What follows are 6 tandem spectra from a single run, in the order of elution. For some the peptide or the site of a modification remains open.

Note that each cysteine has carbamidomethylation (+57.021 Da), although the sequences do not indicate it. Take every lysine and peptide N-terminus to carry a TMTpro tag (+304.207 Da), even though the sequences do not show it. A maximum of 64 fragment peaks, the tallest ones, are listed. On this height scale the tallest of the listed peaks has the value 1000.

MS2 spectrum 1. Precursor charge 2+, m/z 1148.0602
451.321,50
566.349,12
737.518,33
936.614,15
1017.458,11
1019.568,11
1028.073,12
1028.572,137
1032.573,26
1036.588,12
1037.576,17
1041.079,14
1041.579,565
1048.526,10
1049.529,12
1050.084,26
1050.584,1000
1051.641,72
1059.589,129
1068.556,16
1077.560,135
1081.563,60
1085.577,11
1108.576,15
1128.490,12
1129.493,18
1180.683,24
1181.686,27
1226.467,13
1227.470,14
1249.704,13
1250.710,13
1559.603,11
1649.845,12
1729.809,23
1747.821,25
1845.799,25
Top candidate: KAQDES[Phospho]NTS[Phospho]DK, 65% / KAQDES[Phospho]NT[Phospho]SDK, 15% / KAQDESNT[Phospho]S[Phospho]DK, 10%
Taxon: Plasmodium falciparum
Explained peaks (best match):
mz,ion
451.321,y1
566.349,y2
737.518,b1
936.614,b3
1051.641,b4
1180.683,b5
1017.458,y6-H3PO4
1226.467,y7-H2O
1249.704,b6-H3PO4
1181.686,b5 isotope
1227.470,y7-H2O isotope
1250.710,b6-H3PO4 isotope

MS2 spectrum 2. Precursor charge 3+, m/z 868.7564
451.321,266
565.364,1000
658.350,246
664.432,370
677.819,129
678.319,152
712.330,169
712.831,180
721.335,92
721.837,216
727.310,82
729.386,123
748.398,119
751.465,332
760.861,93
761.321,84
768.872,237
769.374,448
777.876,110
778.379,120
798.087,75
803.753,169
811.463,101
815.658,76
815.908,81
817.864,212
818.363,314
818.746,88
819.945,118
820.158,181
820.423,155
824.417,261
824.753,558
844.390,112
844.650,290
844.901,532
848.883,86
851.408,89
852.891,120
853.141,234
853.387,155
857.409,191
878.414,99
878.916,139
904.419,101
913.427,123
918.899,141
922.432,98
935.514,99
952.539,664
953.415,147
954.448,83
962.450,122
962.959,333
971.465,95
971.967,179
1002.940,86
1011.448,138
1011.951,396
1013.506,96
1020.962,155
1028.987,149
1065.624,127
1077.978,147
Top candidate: THDAVS[Phospho]DNNNSINSSVNK, 95% / THDAVSDNNNS[Phospho]INSSVNK, 5%
Formula: C91[13C]14H173N28[15N]4O42P; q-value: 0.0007; Taxon: Plasmodium falciparum; Residues the ladder does not order: T1-D3, V5-S11, N13-S14
Explained peaks (best match):
mz,ion
451.321,y1
565.364,y2
664.432,y3
751.465,y4
952.539,y6
1065.624,y7
658.350,b3
729.386,b4
935.514,y6-NH3
677.819,b10-H3PO4²⁺
721.335,b11-H3PO4²⁺
761.321,b11-H2O²⁺
777.876,b12-H3PO4²⁺
817.864,b12-H2O²⁺
878.414,b14-H3PO4²⁺
918.899,b14-NH3²⁺
971.465,b16-H3PO4²⁺
1011.448,b16-H2O²⁺
1011.951,b16-NH3²⁺
678.319,b10-H3PO4²⁺ isotope
778.379,b12-H3PO4²⁺ isotope
818.363,b12-H2O²⁺ isotope
878.916,b14-H3PO4²⁺ isotope
971.967,b16-H3PO4²⁺ isotope

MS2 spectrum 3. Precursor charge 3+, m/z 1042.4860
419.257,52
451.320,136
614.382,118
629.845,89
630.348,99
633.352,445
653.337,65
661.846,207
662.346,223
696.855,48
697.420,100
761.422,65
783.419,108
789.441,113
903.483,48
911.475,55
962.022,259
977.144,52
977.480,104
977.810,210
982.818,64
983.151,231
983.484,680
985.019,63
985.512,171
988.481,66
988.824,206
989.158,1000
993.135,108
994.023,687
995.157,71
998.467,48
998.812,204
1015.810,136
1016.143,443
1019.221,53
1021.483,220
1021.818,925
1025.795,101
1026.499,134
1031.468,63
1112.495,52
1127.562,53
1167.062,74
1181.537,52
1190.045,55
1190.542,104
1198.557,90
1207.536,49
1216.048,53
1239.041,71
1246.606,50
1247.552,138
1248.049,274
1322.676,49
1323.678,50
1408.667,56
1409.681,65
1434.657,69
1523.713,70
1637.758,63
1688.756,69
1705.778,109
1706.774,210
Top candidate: NVDGVNNNNYNNS[Phospho]PVNNHM[Oxidation]YK, 90%
Formula: C116[13C]14H200N35[15N]4O46PS; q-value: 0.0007; Taxon: Plasmodium falciparum; Residues the ladder does not order: V2-D3, G4-V5, N7-Y10, N11-S13, P14-H18
Explained peaks:
mz,ion
451.320,y1
614.382,y2
761.422,y3
1322.676,y8
661.846,y8²⁺
419.257,b1
633.352,b3
789.441,b5
903.483,b6
1408.667,b10
697.420,y3-CH4SO
629.845,y8-CH4SO²⁺
653.337,y8-NH3²⁺
1705.778,b13-H3PO4
1207.536,b19-H3PO4²⁺
630.348,y8-CH4SO²⁺ isotope
662.346,y8²⁺ isotope
1323.678,y8 isotope
1409.681,b10 isotope
1706.774,b13-H3PO4 isotope

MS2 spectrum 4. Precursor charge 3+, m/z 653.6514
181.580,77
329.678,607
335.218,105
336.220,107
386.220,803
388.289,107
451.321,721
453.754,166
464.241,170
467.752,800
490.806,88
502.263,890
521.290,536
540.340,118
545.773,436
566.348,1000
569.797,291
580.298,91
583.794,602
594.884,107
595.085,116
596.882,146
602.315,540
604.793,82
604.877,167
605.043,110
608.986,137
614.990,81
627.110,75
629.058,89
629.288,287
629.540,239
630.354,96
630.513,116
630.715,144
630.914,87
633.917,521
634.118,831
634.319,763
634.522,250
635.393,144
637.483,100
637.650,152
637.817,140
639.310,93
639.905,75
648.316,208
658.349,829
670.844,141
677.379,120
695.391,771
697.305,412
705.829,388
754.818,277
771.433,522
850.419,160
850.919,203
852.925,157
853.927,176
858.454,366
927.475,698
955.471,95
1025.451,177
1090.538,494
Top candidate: TDHLYS[Phospho]YEDK, 99%
Formula: C72[13C]14H130N15[15N]4O30P; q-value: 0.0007; Taxon: Plasmodium falciparum; Residues the ladder does not order: T1-D2
Explained peaks:
mz,ion
451.321,y1
566.348,y2
695.391,y3
858.454,y4
1025.451,y5
521.290,b2
658.349,b3
329.678,b3²⁺
771.433,b4
386.220,b4²⁺
467.752,b5²⁺
697.305,b8²⁺
754.818,b9²⁺
677.379,y3-H2O
927.475,y5-H3PO4
464.241,y5-H3PO4²⁺
1090.538,y6-H3PO4
545.773,y6-H3PO4²⁺
602.315,y7-H3PO4²⁺
670.844,y8-H3PO4²⁺
502.263,b6-H3PO4²⁺
583.794,b7-H3PO4²⁺
648.316,b8-H3PO4²⁺
705.829,b9-H3PO4²⁺
630.354,a3

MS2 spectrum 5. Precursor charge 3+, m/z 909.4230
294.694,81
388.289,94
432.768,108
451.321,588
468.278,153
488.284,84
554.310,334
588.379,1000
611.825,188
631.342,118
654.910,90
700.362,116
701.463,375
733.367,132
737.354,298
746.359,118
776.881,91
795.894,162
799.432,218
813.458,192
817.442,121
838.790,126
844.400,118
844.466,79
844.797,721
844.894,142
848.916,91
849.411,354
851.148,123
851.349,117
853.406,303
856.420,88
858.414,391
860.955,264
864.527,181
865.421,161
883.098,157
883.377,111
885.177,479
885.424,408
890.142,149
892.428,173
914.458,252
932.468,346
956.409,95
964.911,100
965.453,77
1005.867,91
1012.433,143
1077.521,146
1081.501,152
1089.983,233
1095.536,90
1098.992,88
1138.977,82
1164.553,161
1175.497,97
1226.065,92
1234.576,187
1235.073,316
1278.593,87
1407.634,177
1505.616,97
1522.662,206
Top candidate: YYSVDYS[Phospho]NENNEYIHK, 70% / YYS[Phospho]VDYSNENNEYIHK, 30%
Taxon: Plasmodium falciparum
Explained peaks (best match):
mz,ion
451.321,y1
588.379,y2
294.694,y2²⁺
701.463,y3
864.527,y4
432.768,y4²⁺
554.310,y6²⁺
468.278,b1
631.342,b2
817.442,b4
932.468,b5
1095.536,b6
1505.616,b9
488.284,y5-H2O²⁺
848.916,y11-H3PO4²⁺
700.362,b3-H2O
799.432,b4-H2O
914.458,b5-H2O
1077.521,b6-H2O
1164.553,b7-H3PO4
1278.593,b8-H3PO4
1407.634,b9-H3PO4

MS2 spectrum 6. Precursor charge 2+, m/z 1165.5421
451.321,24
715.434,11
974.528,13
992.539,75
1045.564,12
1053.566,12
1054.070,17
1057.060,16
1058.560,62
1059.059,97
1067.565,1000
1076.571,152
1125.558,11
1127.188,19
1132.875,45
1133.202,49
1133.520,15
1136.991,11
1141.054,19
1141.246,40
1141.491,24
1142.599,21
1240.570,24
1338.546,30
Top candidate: S[Phospho]IS[Phospho]RWEDNYTYK, 90%
Formula: C86[13C]14H152N20[15N]4O35P2; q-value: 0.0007; Taxon: Plasmodium falciparum; Residues the ladder does not order: S1-D7, N8-Y9, T10-Y11
Explained peaks:
mz,ion
451.321,y1
715.434,y3
992.539,y5
1338.546,b7
974.528,y5-H2O
1125.558,b6-H3PO4
1240.570,b7-H3PO4

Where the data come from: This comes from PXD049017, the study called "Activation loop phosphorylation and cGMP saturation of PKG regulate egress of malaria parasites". Organism(s): Plasmodium falciparum 3D7. Saponin-lysed schizonts, urea extraction, LysC/trypsin digestion, TMTpro 18-plex labelling, SMOAC (TiO2 and Fe-NTA) phosphopeptide enrichment, high-pH reversed-phase fractionation; nanoLC on 50 cm EASY-Spray column, Orbitrap DDA with HCD MS2 and SPS MS3. The enzyme used for digestion was trypsin. Spectra were acquired by CID fragmentation; the instrument was Orbitrap Eclipse.